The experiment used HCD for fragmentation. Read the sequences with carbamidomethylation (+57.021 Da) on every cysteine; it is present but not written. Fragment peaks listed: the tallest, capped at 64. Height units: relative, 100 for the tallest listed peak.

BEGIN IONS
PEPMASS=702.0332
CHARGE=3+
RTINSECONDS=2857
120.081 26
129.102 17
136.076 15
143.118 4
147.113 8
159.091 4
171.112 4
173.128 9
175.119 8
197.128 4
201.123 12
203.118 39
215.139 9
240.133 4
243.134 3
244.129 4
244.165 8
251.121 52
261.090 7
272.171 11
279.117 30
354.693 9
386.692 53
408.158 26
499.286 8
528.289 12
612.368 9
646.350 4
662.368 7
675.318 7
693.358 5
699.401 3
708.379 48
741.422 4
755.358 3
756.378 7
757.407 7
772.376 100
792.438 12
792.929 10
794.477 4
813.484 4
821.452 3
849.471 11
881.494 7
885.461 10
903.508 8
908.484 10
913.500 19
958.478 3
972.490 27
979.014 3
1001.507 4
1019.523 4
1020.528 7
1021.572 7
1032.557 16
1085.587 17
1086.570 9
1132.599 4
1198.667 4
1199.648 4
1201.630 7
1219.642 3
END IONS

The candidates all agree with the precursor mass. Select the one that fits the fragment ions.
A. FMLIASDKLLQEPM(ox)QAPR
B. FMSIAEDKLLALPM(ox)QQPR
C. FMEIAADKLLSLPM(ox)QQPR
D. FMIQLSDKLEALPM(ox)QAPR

Best fit: C
A count of matched b and y ions gives 5 for A, 11 for B, 18 for C and 6 for D.

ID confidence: 99%
Fragment ions: 175.119 y(1); 272.171 y(2); 528.289 y(4); 675.318 y(5); 772.376 y(6); 386.692 y(6) 2+; 885.461 y(7); 972.490 y(8); 1085.587 y(9); 1198.667 y(10); 792.438 y(14) 2+; 913.500 y(16) 2+; 979.014 y(17) 2+; 279.117 b(2); 408.158 b(3); 1019.523 b(9); 1132.599 b(10); 1219.642 b(11); 708.379 y(6)-CH4SO; 755.358 y(6)-NH3; 354.693 y(6)-CH4SO 2+; 1021.572 y(9)-CH4SO; 881.494 y(16)-CH4SO 2+; 1001.507 b(9)-H2O; 1201.630 b(11)-H2O; 251.121 a(2); 173.128 int. LS-CO; 201.123 int. LS; 215.139 int. EI-CO; 243.134 int. EI; 244.129 int. DK; 261.090 int. ME; 120.081 imm(F)